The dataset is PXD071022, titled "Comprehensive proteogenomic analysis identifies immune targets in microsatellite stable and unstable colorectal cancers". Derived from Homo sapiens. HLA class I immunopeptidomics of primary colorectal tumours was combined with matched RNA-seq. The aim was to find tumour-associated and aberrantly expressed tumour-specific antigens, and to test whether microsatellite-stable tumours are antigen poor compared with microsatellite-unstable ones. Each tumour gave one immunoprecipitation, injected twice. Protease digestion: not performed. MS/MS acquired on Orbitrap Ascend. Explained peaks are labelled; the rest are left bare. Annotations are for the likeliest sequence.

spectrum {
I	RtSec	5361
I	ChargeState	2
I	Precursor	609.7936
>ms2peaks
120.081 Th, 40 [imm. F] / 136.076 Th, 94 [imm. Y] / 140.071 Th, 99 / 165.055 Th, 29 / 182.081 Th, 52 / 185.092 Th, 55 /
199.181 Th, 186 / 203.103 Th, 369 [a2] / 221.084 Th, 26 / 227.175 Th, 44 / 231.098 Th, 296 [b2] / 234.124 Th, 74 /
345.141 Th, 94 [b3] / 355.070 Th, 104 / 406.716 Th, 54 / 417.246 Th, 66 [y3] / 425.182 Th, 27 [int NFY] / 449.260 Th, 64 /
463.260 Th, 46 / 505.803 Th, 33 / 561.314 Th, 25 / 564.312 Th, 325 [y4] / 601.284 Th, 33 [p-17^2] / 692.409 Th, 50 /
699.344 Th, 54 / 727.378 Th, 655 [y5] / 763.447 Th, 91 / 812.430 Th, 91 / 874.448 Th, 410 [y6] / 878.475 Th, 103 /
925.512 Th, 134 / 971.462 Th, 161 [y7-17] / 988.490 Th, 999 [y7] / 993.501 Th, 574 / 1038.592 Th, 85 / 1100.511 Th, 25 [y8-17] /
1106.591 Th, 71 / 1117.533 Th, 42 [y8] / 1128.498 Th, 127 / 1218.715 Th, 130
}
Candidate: TENFYFREI - 0.99
Modified residues: none | Theoretical neutral mass: 1217.5717 Da | Bond coverage: 6 of 8 | Observed mass: 1217.573 Da | Order not shown by the fragments: R7-I9
Likely co-fragmented peptide: LLDDAQRLLY, 2+, precursor 610.34. Ions: y1 (182.081); b2 (227.175); y5 (692.409); y6 (763.447); b7 (812.430); y7 (878.475); b8 (925.512); y8 (993.501); b9 (1038.592); y9 (1106.591)